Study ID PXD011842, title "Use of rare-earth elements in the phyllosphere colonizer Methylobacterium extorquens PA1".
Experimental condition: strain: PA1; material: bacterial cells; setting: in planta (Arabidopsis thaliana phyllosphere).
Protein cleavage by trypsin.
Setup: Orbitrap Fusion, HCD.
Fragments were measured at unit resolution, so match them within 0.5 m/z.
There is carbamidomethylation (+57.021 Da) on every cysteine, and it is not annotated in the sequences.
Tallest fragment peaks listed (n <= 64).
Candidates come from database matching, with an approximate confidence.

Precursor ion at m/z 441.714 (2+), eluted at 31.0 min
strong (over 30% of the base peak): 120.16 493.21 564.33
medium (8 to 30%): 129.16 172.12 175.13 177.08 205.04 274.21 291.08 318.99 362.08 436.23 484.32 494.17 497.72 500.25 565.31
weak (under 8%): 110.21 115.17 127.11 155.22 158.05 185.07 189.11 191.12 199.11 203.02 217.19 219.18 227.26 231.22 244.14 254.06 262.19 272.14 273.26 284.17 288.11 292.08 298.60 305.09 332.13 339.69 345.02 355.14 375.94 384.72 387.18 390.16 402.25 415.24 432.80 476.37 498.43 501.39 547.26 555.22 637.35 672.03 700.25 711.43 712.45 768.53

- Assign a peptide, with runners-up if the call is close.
  GGGFAGGGFR, 99%

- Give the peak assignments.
  115.17 -> b2, 120.16 -> imm(F), 172.12 -> b3, 175.13 -> y1, 291.08 -> a4, 390.16 -> b5, 436.23 -> y4, 493.21 -> y5, 494.17 -> y5+i, 547.26 -> y6-NH3, 564.33 -> y6, 565.31 -> y6+i, 711.43 -> y7, 712.45 -> y7+i

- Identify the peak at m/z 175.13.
  The peak at m/z 175.13 is the ion y1, which here means the last residue (R), charge 1+.